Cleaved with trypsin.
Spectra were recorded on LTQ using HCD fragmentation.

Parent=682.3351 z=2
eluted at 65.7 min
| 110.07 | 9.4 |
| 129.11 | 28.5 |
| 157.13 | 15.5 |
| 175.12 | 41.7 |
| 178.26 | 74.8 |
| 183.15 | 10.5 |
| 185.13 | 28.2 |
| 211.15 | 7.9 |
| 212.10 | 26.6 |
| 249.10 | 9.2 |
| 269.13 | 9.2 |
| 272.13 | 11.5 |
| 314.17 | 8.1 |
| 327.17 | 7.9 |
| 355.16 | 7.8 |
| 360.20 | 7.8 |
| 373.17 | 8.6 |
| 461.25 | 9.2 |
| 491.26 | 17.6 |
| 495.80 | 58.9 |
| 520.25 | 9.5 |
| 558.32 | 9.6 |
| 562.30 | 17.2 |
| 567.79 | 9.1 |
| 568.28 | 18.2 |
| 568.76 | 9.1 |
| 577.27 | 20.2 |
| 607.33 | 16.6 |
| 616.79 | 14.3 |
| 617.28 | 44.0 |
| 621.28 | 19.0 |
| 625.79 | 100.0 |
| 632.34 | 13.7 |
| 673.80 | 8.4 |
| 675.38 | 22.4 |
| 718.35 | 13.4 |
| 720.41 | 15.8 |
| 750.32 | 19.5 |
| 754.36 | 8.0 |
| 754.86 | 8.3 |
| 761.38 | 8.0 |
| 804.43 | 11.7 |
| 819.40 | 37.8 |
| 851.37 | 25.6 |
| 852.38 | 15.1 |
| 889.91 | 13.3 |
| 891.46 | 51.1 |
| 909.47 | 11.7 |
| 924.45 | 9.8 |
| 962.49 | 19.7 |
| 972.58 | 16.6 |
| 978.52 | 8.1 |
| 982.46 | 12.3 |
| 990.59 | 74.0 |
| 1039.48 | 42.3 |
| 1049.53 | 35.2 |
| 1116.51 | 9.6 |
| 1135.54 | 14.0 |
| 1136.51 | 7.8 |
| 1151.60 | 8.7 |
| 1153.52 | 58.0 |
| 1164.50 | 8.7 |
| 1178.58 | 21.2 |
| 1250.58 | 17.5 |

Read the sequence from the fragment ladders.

In neutral form, the 2+ precursor at m/z 682.3351 has a mass of 1362.656 Da.

y ladder, read from the C-terminal end, beginning with water plus a proton (19.018):
y1 175.12: +156.10 = R
y? 558.32: +383.20 = an unresolved gap
y? 718.35: +160.03 = C(+57.02)
y? 819.40: +101.05 = T
y? 982.46: +163.06 = Y
y? 1039.48: +57.02 = G
y? 1153.52: +114.04 = N
y? 1250.58: +97.06 = P
From the last y ion to the intact peptide (MH+): 113.08 = L/I

That gives LPNGYTC[Carbamidomethyl][383.20 Da]R; these steps do not settle the rest. L = Leu or Ile.

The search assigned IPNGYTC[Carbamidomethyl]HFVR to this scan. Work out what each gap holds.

383.20: HFV, 383.196 by calculation
Its calculated mass is 1362.650 Da, and the precursor gives 1362.656.

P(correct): 99%
Fragment annotation: 110.07: imm H, 175.12: y1, 183.15: a2, 211.15: b2, 269.13: int(PNG), 520.25: y8²⁺, 558.32: y4, 568.76: y9-NH3²⁺, 577.27: y9²⁺, 616.79: y10-H2O²⁺, 617.28: y10-NH3²⁺, 625.79: y10²⁺, 718.35: y5, 819.40: y6, 982.46: y7, 1039.48: y8, 1136.51: y9-NH3, 1153.52: y9, 1250.58: y10